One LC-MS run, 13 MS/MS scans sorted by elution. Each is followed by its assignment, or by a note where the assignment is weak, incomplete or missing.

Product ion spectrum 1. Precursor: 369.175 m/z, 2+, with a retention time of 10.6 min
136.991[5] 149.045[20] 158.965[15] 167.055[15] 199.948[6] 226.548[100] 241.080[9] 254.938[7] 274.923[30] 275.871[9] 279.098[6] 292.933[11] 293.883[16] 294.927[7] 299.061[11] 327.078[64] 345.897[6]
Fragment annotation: no assignments
Proposed sequence: no peptide assigned
Neutral mass: 736.335 Da

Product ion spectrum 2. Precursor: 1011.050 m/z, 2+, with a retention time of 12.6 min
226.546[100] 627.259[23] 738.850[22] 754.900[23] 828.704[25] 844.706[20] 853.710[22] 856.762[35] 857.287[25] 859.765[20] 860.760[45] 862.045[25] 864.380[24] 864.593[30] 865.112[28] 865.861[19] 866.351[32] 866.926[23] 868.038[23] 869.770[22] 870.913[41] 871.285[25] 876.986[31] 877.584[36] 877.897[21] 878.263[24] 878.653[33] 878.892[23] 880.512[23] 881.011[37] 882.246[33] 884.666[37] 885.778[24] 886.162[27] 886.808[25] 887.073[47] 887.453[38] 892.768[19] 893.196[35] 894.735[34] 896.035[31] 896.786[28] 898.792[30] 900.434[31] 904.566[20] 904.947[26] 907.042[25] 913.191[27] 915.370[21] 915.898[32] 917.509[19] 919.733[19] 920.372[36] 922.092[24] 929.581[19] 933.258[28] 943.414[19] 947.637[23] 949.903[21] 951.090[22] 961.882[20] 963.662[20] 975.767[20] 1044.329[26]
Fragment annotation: no assignments
Proposed sequence: none found
Neutral mass: 2020.085 Da

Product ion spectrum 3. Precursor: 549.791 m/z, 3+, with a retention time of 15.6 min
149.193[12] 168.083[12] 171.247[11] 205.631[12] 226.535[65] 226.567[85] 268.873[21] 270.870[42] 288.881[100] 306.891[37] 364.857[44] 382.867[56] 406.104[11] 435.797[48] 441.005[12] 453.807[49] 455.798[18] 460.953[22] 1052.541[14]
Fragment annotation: no assignments
Proposed sequence: not identified
Neutral mass: 1646.351 Da

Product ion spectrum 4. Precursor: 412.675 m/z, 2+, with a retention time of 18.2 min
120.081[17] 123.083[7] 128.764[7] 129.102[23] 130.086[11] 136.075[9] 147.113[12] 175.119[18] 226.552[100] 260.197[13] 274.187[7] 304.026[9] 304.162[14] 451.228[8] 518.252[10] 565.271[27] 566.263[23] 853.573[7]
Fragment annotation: no assignments
Proposed sequence: not identified
Neutral mass: 823.335 Da

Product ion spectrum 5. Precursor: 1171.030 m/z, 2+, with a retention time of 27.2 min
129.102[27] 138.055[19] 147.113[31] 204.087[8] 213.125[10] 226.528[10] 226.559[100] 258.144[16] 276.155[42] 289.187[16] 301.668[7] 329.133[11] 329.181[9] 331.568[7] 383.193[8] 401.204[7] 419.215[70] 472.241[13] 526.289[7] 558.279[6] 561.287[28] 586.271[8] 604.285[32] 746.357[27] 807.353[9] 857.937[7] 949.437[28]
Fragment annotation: no assignments
Proposed sequence: unidentified
Neutral mass: 2340.045 Da

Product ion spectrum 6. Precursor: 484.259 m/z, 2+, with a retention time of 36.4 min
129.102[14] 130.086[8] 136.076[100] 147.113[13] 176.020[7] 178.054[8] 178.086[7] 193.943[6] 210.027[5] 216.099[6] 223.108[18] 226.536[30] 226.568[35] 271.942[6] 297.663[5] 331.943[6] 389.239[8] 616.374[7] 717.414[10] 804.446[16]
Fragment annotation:
y1 +K	147.113
y3 +EL	389.239
y6 +TNI	717.414
y7 +S	804.446
y1-H2O	129.102
y1-NH3	130.086
a2	223.108
internal TN	216.099
imm. Y	136.076
Proposed sequence: YSTNIELK, very likely
Modifications: none
Neutral mass: 966.503 Da

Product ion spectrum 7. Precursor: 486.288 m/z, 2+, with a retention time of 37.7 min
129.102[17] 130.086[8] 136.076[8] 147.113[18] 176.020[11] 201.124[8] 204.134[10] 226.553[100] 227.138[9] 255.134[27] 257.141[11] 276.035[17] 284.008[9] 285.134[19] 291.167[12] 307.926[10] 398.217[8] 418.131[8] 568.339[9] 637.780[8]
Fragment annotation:
y1 +K	147.113
y2 +G	204.134
y3 +S	291.167
b2 +HF	285.134
b3 +I	398.217
y1-H2O	129.102
y1-NH3	130.086
a2	257.141
Proposed sequence: HFIAVLSGK, very likely
Modifications: none
Neutral mass: 970.561 Da

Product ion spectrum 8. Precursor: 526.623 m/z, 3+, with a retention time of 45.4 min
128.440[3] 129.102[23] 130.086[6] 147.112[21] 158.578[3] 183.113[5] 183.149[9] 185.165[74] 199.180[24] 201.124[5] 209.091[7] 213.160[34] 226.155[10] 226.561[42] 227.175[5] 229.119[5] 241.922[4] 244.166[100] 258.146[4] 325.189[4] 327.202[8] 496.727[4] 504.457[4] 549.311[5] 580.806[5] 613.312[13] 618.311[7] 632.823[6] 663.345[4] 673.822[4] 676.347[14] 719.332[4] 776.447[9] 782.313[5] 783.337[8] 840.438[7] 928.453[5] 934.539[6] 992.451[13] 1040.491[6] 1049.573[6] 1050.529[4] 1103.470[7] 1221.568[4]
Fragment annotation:
y1 +K	147.112
y8	934.539
y9 +D	1049.573
y11²⁺ +SQ	632.823
y12²⁺ +S	676.347
b2 +II	227.175
y1-H2O	129.102
y1-NH3	130.086
y2-H2O	258.146
y10-NH3²⁺	580.806
a2	199.180
Proposed sequence: IISSQDAQKLAFEK, very likely
Modifications: none
Neutral mass: 1576.847 Da

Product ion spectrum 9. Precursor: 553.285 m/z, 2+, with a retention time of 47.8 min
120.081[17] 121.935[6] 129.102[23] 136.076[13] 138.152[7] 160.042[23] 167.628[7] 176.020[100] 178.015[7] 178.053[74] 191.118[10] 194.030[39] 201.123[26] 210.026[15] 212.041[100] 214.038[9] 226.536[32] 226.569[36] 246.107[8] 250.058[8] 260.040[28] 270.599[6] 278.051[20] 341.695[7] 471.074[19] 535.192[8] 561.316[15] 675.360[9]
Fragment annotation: no assignments
Proposed sequence: no peptide assigned
Neutral mass: 1104.555 Da

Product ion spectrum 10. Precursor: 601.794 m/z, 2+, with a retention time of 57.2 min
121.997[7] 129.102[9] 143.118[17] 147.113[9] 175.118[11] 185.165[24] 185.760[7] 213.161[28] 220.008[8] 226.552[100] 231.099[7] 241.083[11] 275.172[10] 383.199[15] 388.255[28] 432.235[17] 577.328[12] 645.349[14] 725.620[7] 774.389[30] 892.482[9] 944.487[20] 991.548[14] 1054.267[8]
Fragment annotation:
y1 +R	175.118
y3 +WA	432.235
y5 +NV	645.349
y6 +E	774.389
y8 +GI	944.487
b2-H2O	241.083
a2	231.099
Proposed sequence: EEGIENVWAR, very likely
Modifications: none
Neutral mass: 1201.573 Da

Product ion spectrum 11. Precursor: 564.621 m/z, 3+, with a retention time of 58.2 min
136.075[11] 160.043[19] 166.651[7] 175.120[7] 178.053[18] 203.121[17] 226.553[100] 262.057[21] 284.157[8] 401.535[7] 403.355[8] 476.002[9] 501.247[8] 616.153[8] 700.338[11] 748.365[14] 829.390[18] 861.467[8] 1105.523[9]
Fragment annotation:
y1 +R	175.120
y3 +YY	501.247
y5 +AQ	700.338
y6 +E	829.390
y8 +YI	1105.523
a2	203.121
imm. Y	136.075
Proposed sequence: MVDKLYIEAQYYR, very likely
Modifications: none
Neutral mass: 1690.841 Da

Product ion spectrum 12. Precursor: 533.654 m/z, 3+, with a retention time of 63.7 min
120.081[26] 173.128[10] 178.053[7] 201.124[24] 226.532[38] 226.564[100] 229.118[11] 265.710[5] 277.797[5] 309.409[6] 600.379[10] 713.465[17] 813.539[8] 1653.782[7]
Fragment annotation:
y5	600.379
y6 +I	713.465
b2 +VE	229.118
a2	201.124
Proposed sequence: VESIGSTLVISIKPR, toss-up
Neutral mass: 1597.940 Da

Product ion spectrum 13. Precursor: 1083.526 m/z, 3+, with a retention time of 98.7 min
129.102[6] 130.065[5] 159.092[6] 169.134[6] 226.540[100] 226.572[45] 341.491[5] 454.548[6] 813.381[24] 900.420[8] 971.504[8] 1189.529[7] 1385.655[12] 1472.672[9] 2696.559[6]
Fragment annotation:
y6	813.381
y7 +S	900.420
y10 +SMA	1189.529
y12 +PV	1385.655
y13 +S	1472.672
y1-H2O	129.102
imm. W	159.092
Proposed sequence: KM(ox)IDTLFNGLAIEQWSPVSMASPYYNEK, toss-up
Neutral mass: 3247.556 Da

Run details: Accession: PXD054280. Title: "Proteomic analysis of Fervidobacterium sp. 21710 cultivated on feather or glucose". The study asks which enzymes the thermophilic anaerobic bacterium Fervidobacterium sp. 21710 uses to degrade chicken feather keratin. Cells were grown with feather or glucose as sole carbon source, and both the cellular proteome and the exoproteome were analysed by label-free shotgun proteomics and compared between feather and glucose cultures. Sample conditions: organism: Fervidobacterium sp; strain: DSM 21710; genome: CP126500. Proteolysis was carried out with trypsin. Instrument used: Orbitrap Exploris 480.